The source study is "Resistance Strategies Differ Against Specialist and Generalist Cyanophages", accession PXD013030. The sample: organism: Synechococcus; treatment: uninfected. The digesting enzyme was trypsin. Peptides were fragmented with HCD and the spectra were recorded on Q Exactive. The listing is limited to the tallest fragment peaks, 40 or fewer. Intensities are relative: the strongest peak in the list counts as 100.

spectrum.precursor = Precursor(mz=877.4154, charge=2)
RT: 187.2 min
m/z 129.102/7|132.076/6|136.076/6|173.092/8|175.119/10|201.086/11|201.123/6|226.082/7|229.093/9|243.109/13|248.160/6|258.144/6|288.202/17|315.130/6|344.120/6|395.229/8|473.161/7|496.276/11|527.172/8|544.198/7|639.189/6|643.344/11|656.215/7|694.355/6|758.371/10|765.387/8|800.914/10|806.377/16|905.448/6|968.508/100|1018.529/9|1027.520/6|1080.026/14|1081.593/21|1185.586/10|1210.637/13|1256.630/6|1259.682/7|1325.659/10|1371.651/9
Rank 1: AENNDELPLDFTFTK
Probability correct: 99%
Calculated mass: 1752.8206 Da
Precursor error: -2.5 ppm
Bond coverage: 11 of 14
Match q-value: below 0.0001
Precursor neutral mass: 1752.816 Da
Order not fixed by the main ion series: A1-E2, P8-L9, T14-K15
Ions assigned:
m/z 129.102/7 = y1-H2O+|132.076/6 = ?|136.076/6 = ?|173.092/8 = a2+|175.119/10 = ?|201.086/11 = b2+|201.123/6 = ?|226.082/7 = ?|229.093/9 = NN internal|243.109/13 = ?|248.160/6 = y2+|258.144/6 = ?|288.202/17 = ?|315.130/6 = b3+|344.120/6 = NND internal|395.229/8 = y3+|473.161/7 = ENND internal|496.276/11 = y4+|527.172/8 = b5-NH3+|544.198/7 = b5+|639.189/6 = ?|643.344/11 = y5+|656.215/7 = b6-NH3+|694.355/6 = ?|758.371/10 = y6+|765.387/8 = ?|800.914/10 = ?|806.377/16 = ?|905.448/6 = ?|968.508/100 = y8+|1018.529/9 = ?|1027.520/6 = ?|1080.026/14 = ?|1081.593/21 = y9+|1185.586/10 = ?|1210.637/13 = y10+|1256.630/6 = ?|1259.682/7 = ?|1325.659/10 = y11+|1371.651/9 = ?